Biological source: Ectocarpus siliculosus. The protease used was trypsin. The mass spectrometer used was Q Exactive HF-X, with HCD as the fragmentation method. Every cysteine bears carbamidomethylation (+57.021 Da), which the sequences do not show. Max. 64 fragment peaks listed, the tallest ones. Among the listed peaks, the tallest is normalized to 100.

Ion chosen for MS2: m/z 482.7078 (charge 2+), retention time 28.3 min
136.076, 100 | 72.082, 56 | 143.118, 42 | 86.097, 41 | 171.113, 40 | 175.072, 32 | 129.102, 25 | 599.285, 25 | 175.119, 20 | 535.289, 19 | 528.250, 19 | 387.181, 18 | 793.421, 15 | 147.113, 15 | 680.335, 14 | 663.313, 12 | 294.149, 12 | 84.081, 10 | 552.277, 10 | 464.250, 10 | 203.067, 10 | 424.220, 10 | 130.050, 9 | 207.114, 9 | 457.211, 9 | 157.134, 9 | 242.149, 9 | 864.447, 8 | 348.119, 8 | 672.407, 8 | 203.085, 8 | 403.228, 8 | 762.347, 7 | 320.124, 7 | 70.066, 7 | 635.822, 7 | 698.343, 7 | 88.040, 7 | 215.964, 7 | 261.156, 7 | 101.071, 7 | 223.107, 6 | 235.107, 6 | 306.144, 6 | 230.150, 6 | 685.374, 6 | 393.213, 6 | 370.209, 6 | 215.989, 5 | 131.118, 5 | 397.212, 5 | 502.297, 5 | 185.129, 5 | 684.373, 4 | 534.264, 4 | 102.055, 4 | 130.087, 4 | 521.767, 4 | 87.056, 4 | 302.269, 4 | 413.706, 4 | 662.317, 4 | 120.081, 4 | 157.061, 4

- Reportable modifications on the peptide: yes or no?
  Yes. Present: oxidation on M7.

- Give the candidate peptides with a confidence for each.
  DSYAAYM(ox)K [0.99]

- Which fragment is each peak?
  imm(K-NH3) 84.081
a(1) 88.040
y(1)-H2O 129.102
y(1)-NH3 130.087
imm(Y) 136.076
y(1) 147.113
a(2) 175.072
b(2) 203.067
y(2)-CH4SO 230.150
y(2) 294.149
int(YAA) 306.144
b(3)-H2O 348.119
y(3)-CH4SO 393.213
y(3) 457.211
y(4)-CH4SO 464.250
y(4) 528.250
y(5)-CH4SO 535.289
y(5) 599.285
y(6) 762.347
Probable second peptide in the scan: VALQQYNK, 2+, precursor 482.27. Ions: b(2) 171.113, y(2) 261.156, y(3) 424.220, y(4) 552.277, y(5) 680.335, y(6) 793.421